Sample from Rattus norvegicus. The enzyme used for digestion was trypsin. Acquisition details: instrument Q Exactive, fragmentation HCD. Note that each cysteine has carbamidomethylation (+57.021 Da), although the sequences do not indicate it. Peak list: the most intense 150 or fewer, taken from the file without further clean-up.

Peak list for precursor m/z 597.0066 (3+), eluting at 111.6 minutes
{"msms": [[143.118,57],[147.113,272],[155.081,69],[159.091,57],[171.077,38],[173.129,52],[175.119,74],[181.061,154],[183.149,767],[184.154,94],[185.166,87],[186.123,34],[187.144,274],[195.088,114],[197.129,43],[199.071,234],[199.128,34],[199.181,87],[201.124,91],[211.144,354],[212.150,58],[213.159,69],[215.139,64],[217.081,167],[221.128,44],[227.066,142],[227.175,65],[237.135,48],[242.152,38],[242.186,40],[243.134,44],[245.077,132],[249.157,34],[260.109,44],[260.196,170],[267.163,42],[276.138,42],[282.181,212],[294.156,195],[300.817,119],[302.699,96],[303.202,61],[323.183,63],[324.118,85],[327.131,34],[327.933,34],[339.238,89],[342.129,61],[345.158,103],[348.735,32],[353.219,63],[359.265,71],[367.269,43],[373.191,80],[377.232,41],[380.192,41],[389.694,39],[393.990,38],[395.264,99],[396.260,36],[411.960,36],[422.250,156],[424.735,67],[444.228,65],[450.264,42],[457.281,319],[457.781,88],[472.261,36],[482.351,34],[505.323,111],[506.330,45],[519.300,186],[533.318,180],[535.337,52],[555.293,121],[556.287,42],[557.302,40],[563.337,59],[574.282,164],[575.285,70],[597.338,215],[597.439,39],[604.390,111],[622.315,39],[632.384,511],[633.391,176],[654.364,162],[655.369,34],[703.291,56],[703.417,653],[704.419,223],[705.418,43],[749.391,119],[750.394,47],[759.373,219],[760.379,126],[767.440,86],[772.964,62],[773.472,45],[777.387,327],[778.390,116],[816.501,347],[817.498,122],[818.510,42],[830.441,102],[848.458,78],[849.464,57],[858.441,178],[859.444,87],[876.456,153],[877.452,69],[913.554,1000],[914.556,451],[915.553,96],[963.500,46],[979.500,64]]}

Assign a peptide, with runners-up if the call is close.
EDPLKGHVPLALCVLK
Est. probability: 99%
Next best: none

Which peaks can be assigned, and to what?
913.554 = y8; 183.149 = internal-PL-28; 703.417 = y6; 632.384 = y5; 914.556 = y8 isotope; 211.144 = internal-PL; 816.501 = y7; 777.387 = b7; 457.281 = y8^2; 147.113 = y1; 704.419 = y6 isotope; 759.373 = b7-18; 282.181 = internal-PLA; 294.156 = internal-GHV; 519.300 = y4; 533.318 = internal-PLKGH; 858.441 = b8-18; 633.391 = y5 isotope; 260.196 = y2; 217.081 = a2; 654.364 = internal-PLALCV; 422.250 = internal-KGHV; 876.456 = b8; 227.066 = b2-18; 245.077 = b2; 760.379 = b7-18 isotope; 817.498 = y7 isotope; 555.293 = internal-PLALC; 749.391 = a7; 778.390 = b7 isotope; 195.088 = internal-GH; 345.158 = internal-ALC; 395.264 = internal-PLAL; 915.553 = y8 2nd isotope; 184.154 = internal-PL-28 isotope; 339.238 = internal-PLK; 457.781 = y8^2 isotope; 185.166 = internal-VL-28; 859.444 = b8-18 isotope; 324.118 = b3-18; 373.191 = internal-LCV; 848.458 = a8; 359.265 = y3; 877.452 = b8 isotope; 213.159 = internal-VL; 444.228 = internal-ALCV; 323.183 = internal-KGH; 772.964 = y14^2; 342.129 = b3; 212.150 = internal-PL isotope; 849.464 = a8 isotope; 237.135 = internal-HV; 750.394 = a7 isotope; 773.472 = y14^2 isotope; 260.109 = internal-CV; 197.129 = internal-VP; 705.418 = y6 2nd isotope; 380.192 = b7-18^2; 242.186 = y2-18; 622.315 = b6-18; 396.260 = internal-PLKG; 186.123 = internal-KG; 655.369 = internal-PLALCV isotope

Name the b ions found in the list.
b2, b3, b7 and b8.

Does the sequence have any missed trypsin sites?
n = 1; after K5.

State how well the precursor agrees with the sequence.
The mass error is +0.7 ppm, as the calculated m/z is 597.0062.

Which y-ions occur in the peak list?
y1, y2, y3, y4, y5, y6, y7, y8 and y14.